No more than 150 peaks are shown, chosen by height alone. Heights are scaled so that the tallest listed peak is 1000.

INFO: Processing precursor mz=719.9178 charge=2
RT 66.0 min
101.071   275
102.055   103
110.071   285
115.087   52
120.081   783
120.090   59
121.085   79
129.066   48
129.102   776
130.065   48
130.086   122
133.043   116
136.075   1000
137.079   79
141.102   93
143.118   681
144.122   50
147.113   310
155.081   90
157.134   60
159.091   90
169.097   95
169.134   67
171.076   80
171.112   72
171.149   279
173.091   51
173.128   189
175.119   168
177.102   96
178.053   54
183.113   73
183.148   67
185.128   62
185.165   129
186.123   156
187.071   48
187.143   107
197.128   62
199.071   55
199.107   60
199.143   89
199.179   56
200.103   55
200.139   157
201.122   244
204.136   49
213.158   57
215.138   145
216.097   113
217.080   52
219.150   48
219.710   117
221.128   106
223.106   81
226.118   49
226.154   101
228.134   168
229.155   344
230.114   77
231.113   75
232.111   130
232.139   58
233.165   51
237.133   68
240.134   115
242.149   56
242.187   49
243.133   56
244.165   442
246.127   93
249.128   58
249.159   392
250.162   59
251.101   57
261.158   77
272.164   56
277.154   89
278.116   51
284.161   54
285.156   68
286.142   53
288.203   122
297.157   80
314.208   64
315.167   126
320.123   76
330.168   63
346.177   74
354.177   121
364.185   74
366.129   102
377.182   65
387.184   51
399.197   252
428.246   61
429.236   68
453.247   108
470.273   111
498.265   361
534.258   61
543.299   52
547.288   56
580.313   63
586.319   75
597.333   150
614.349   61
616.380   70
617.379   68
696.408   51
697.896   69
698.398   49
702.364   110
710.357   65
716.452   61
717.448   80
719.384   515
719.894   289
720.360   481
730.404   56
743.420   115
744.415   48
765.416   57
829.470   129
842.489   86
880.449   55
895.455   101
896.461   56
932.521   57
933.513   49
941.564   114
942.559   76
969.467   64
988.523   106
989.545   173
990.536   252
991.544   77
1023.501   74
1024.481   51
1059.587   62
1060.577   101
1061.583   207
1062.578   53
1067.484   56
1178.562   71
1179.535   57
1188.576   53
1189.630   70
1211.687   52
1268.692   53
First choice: [Carbamidomethyl]-LGGNVVVSLEGKPL
ID confidence: 85%
Competing matches: something unlisted (15%)
Elemental formula: C64H111N17O20
Precursor error: +1.3 ppm
Matched intensity: 17%
Bonds covered: 8 of 13
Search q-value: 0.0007
Protein: Cofilin-2 (CFL2, Q9Y281)
Residues: 153-166
Taxon: Homo sapiens
Observed mass: 1437.821 Da
Residues whose order the peaks leave open: S8-K12, P13-L14
Peak annotations:
* 102.06 = imm(E)
* 143.12 = a1
* 144.12 = a1 M+1
* 171.11 = b1
* 200.14 = a2
* 228.13 = b2
* 229.16 = y2
* 285.16 = b3
* 399.20 = b4
* 470.27 = a5
* 498.27 = b5
* 580.31 = b6-NH3
* 597.33 = b6
* 696.41 = b7
* 743.42 = y7
* 765.42 = b8-H2O
* 842.49 = y8
* 941.56 = y9
* 1211.69 = y12

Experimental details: Organism: Homo sapiens. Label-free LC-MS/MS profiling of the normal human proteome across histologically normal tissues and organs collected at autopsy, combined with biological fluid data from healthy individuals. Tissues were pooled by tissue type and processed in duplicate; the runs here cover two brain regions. Digested with trypsin. Peptides were fragmented with HCD and the spectra were recorded on Q Exactive HF.